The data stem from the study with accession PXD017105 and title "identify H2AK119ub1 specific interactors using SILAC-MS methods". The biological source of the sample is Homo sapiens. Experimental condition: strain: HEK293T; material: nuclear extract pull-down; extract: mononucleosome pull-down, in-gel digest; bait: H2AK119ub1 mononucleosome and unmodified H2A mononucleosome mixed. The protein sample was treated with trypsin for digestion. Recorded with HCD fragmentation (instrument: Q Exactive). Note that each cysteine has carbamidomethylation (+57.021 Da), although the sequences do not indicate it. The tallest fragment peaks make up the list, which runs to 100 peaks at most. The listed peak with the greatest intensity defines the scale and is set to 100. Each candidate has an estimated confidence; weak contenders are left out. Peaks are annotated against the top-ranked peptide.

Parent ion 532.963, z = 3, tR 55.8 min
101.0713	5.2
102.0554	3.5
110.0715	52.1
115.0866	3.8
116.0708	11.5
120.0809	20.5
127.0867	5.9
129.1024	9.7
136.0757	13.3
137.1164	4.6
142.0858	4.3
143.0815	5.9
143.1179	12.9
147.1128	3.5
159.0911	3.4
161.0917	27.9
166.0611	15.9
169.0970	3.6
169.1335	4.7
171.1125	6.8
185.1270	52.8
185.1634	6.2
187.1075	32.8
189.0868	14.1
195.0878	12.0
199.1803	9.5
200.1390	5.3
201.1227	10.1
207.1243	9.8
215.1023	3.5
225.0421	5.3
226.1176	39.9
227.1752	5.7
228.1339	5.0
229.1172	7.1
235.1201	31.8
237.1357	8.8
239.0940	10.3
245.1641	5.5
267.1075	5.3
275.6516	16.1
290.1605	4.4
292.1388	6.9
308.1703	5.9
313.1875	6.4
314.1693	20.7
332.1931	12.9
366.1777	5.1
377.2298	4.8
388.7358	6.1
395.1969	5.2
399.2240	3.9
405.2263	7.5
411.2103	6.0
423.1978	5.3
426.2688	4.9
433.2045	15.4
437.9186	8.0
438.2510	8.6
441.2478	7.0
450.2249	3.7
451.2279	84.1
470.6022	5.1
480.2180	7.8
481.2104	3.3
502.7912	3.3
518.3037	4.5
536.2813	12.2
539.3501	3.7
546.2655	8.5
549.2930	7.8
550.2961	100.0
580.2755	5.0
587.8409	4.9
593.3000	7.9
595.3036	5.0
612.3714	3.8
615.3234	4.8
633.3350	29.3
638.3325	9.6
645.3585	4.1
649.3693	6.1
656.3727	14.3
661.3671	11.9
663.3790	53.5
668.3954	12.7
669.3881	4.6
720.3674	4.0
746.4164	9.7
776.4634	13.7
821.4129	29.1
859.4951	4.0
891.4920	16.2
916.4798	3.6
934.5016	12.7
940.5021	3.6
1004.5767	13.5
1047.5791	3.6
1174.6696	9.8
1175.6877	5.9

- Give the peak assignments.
  185.1270 -> y1+, 314.1693 -> y2+, 451.2279 -> y3+, 226.1176 -> y3++, 550.2961 -> y4+, 275.6516 -> y4++, 663.3790 -> y5+, 332.1931 -> y5++, 776.4634 -> y6+, 388.7358 -> y6++, 891.4920 -> y7+, 1004.5767 -> y8+, 502.7912 -> y8++, 1174.6696 -> y10+, 587.8409 -> y10++, 656.3727 -> y11++, 437.9186 -> y11+++, 189.0868 -> b2+, 423.1978 -> b4+, 480.2180 -> b5+, 593.3000 -> b6+, 821.4129 -> b8+, 411.2103 -> b8++, 934.5016 -> b9+, 1047.5791 -> b10+, 916.4798 -> b9-H2O+, 161.0917 -> a2+, 143.1179 -> internal-GI-CO, 171.1125 -> internal-GI, 195.0878 -> internal-HG, 199.1803 -> internal-IL-CO, 201.1227 -> internal-LD-CO, 207.1243 -> internal-PH-CO, 227.1752 -> internal-IL, 229.1172 -> internal-LD, 235.1201 -> internal-PH, 237.1357 -> internal-VH, 267.1075 -> internal-HE, 292.1388 -> internal-PHG, 308.1703 -> internal-HGI, 366.1777 -> internal-VHE, 399.2240 -> internal-GILD, 405.2263 -> internal-PHGI, 518.3037 -> internal-PHGIL, 633.3350 -> internal-PHGILD, 102.0554 -> immonium E, 110.0715 -> immonium H, 438.2510 -> y11+++ isotope

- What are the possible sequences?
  {"TSPHGILDILVHER(+10.01)": "almost certain, 99%"}